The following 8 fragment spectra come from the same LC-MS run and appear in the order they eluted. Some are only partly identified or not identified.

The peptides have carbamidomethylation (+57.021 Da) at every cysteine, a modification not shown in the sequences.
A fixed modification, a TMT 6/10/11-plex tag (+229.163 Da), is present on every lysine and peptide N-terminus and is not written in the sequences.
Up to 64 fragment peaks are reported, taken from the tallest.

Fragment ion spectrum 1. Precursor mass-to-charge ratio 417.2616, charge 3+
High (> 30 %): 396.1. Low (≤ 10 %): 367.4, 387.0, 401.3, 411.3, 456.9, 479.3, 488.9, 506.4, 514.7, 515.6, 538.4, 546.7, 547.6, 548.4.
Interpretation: no reliable match

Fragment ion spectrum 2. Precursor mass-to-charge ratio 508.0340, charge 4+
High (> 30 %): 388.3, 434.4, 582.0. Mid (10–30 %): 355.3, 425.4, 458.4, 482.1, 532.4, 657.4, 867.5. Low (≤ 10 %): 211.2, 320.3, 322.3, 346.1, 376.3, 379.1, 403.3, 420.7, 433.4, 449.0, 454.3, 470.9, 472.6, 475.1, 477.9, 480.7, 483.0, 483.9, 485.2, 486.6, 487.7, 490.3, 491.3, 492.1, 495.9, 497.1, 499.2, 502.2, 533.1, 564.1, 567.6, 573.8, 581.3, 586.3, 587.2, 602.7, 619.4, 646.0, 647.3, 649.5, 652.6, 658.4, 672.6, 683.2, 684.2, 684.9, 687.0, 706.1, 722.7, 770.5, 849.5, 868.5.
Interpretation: unknown

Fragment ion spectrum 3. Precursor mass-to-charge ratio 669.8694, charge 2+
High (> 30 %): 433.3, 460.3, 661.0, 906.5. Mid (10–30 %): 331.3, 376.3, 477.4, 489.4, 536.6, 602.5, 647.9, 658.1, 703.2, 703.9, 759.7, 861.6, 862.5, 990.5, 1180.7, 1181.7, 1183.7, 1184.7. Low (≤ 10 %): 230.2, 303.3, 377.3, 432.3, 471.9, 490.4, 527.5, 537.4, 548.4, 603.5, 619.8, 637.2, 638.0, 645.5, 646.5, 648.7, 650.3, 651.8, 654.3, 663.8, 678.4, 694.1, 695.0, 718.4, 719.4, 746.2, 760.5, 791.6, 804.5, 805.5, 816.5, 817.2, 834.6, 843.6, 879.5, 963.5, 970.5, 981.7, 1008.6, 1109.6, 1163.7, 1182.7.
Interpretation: unassigned

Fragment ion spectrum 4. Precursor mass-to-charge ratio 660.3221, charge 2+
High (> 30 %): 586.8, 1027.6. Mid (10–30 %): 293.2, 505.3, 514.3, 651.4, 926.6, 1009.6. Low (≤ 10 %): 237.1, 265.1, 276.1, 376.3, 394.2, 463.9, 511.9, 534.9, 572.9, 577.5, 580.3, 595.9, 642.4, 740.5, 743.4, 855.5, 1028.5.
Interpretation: none found

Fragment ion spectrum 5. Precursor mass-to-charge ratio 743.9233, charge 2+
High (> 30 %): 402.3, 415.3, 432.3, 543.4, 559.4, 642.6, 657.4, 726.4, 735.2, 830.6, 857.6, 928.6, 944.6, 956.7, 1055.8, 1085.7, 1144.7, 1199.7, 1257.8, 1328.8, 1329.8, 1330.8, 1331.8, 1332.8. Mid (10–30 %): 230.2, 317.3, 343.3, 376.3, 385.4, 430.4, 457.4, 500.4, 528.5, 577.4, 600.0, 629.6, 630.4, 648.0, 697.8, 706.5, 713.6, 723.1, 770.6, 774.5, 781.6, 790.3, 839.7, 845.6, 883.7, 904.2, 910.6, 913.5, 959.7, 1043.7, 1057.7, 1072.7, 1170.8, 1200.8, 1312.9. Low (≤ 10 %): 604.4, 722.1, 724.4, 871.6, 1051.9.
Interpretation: GQLESIVENIR (95%)
Peak assignments:
precursor-H2O^2+	735.2
b4	657.4
b8	1085.7
y7	830.6
b5-H2O or y6-NH3	726.4
b6	857.6
b7	956.7
b9	1199.7
y3	402.3
b2	415.3
y8	959.7
b10	1312.9
y9	1072.7
a8	1057.7
b3	528.5
y10	1200.8
y5	630.4
a3	500.4
y3-NH3	385.4

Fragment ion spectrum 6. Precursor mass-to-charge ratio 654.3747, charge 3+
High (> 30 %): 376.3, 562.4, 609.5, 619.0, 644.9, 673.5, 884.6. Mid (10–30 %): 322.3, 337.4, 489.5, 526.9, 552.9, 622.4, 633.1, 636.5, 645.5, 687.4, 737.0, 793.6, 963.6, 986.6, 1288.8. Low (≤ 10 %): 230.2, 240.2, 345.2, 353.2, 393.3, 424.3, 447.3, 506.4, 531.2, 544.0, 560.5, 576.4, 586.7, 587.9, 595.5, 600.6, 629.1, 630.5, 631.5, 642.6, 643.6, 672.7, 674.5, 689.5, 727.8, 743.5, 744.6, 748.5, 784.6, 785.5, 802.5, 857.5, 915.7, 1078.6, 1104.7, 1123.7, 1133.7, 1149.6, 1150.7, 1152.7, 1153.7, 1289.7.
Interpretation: CPVLSRDCALAIK (95%)
Peak assignments:
y4	673.5
b9^2+	644.9
b8^2+	609.5
y1	376.3
b11^2+	737.0
b12^2+	793.6
y4^2+	337.4
b9	1288.8
y2	489.5
b8-H2O^2+	600.6
y5	744.6
b12-H2O^2+	784.6
y4 iso1	674.5
y3	560.5
b9 iso1	1289.7

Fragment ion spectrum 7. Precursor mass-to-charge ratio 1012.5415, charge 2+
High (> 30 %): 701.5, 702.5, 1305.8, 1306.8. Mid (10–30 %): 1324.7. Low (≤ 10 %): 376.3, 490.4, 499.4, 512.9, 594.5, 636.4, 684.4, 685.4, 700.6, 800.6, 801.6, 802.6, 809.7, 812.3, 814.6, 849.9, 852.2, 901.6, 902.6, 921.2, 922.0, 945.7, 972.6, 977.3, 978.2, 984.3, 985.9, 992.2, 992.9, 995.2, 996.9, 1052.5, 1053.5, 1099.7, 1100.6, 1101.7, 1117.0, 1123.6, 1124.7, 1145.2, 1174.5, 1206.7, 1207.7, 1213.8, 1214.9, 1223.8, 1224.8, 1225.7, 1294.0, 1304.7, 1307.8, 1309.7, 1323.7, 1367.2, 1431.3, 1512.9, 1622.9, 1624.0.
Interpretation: none found

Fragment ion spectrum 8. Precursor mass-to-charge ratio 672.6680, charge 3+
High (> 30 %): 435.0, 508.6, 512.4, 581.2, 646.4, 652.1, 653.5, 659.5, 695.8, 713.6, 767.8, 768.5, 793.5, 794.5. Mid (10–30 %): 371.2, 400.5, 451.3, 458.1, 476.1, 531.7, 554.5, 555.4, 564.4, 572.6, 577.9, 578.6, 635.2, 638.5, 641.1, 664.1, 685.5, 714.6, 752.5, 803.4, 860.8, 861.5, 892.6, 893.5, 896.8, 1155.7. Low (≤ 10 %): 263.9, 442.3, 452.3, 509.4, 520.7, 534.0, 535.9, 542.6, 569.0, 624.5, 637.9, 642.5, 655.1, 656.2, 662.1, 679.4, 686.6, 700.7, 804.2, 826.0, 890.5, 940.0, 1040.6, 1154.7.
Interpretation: unassigned

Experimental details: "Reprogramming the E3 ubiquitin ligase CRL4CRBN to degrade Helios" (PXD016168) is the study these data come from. Organism: Homo sapiens. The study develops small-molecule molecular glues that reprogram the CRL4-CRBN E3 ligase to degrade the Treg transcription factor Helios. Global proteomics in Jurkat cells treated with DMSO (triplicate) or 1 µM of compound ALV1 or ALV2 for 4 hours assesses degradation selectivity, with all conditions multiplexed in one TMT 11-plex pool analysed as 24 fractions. Recorded for this sample: run type: fraction series; strain: Jurkat; material: cells; health: T-cell acute lymphoblastic leukemia cell line; time: 4 hours; tmt channels: vehicle (DMSO) x3, ALV1 1 µM, ALV2 1 µM; fraction: 20. Cleaved with trypsin. The measurements used Orbitrap Fusion Lumos as the mass spectrometer and CID for fragmentation. MS2 resolution: low (0.5 m/z tolerance).